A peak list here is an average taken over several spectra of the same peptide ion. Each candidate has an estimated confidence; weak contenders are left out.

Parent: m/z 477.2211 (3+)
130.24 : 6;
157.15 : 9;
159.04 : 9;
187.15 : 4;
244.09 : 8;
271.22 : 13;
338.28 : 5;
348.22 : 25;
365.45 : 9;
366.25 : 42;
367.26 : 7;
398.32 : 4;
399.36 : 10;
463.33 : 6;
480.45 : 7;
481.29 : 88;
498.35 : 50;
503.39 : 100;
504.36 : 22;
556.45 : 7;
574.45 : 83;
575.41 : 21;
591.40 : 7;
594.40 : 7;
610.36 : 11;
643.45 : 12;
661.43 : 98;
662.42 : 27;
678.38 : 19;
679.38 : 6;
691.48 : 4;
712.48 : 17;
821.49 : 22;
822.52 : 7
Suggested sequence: HDIDQC[Carbamidomethyl]SASQLR [99%]
Modifications: carbamidomethylation on C6
Chemical formula: C56H92N20O22S
Theoretical neutral mass: 1428.6416 Da
Share of listed intensity explained: 80%
Bonds covered: 6 of 11
Ions assigned: y1-H2O at 157.15, y2-NH3 at 271.22, a3 at 338.28, b3-H2O at 348.22, b3 at 366.25, b3+i at 367.26, y3-H2O at 398.32, y3-NH3 at 399.36, b4-H2O at 463.33, b4 at 481.29, y4 at 503.39, y4+i at 504.36, y5-H2O at 556.45, y5 at 574.45, y5+i at 575.41, b5-H2O at 591.40, y6-H2O at 643.45, y6 at 661.43, y6+i at 662.42, y7 at 821.49, y7+i at 822.52

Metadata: The origin of the sample is Zea mays. Acquired with HCD fragmentation. Fragment m/z values are accurate only to about 0.5.